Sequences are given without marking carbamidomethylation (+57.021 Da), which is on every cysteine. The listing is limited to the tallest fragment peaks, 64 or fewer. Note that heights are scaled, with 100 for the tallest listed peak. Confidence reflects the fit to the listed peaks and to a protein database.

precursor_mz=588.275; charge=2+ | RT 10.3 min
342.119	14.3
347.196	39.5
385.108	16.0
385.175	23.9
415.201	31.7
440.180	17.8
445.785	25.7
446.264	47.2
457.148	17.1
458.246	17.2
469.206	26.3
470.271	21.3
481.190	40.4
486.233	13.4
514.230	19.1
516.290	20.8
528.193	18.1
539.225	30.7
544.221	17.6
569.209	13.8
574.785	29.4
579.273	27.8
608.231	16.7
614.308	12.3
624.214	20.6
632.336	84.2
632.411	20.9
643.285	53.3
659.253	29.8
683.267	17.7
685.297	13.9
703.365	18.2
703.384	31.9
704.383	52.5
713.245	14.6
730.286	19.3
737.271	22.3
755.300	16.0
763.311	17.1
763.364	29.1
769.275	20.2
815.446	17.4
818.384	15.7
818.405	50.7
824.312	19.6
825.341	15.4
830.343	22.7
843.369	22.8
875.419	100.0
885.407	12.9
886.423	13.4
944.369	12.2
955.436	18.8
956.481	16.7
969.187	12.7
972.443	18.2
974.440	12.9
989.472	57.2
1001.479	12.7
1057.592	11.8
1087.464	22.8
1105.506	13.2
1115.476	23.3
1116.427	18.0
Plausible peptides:
#1 ADNGDAWVEAK: very high, 99%
PTMs: none
Chemical formula: C50H74N14O19
Theoretical neutral mass: 1174.5255 Da
Fragment ions:
342.119	14.3 = unassigned
347.196	39.5 = y_3
385.108	16.0 = unassigned
385.175	23.9 = unassigned
415.201	31.7 = int. WVE
440.180	17.8 = unassigned
445.785	25.7 = unassigned
446.264	47.2 = y_4
457.148	17.1 = unassigned
458.246	17.2 = unassigned
469.206	26.3 = unassigned
470.271	21.3 = unassigned
481.190	40.4 = unassigned
486.233	13.4 = y_9-H2O^2+
514.230	19.1 = unassigned
516.290	20.8 = unassigned
528.193	18.1 = unassigned
539.225	30.7 = unassigned
544.221	17.6 = unassigned
569.209	13.8 = unassigned
574.785	29.4 = unassigned
579.273	27.8 = p-H2O^2+
608.231	16.7 = unassigned
614.308	12.3 = unassigned
624.214	20.6 = unassigned
632.336	84.2 = y_5
632.411	20.9 = unassigned
643.285	53.3 = unassigned
659.253	29.8 = unassigned
683.267	17.7 = unassigned
685.297	13.9 = unassigned
703.365	18.2 = unassigned
703.384	31.9 = y_6
704.383	52.5 = unassigned
713.245	14.6 = b_7-NH3
730.286	19.3 = b_7
737.271	22.3 = unassigned
755.300	16.0 = unassigned
763.311	17.1 = unassigned
763.364	29.1 = unassigned
769.275	20.2 = unassigned
815.446	17.4 = unassigned
818.384	15.7 = unassigned
818.405	50.7 = y_7
824.312	19.6 = unassigned
825.341	15.4 = unassigned
830.343	22.7 = unassigned
843.369	22.8 = unassigned
875.419	100.0 = y_8
885.407	12.9 = unassigned
886.423	13.4 = unassigned
944.369	12.2 = unassigned
955.436	18.8 = unassigned
956.481	16.7 = unassigned
969.187	12.7 = unassigned
972.443	18.2 = y_9-NH3
974.440	12.9 = unassigned
989.472	57.2 = y_9
1001.479	12.7 = unassigned
1057.592	11.8 = unassigned
1087.464	22.8 = y_10-NH3
1105.506	13.2 = unassigned
1115.476	23.3 = unassigned
1116.427	18.0 = unassigned

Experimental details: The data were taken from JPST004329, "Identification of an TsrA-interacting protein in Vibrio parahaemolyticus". The sample: organism: Vibrio parahaemolyticus; strain: RIMD2210633. Enzyme used for proteolysis: trypsin.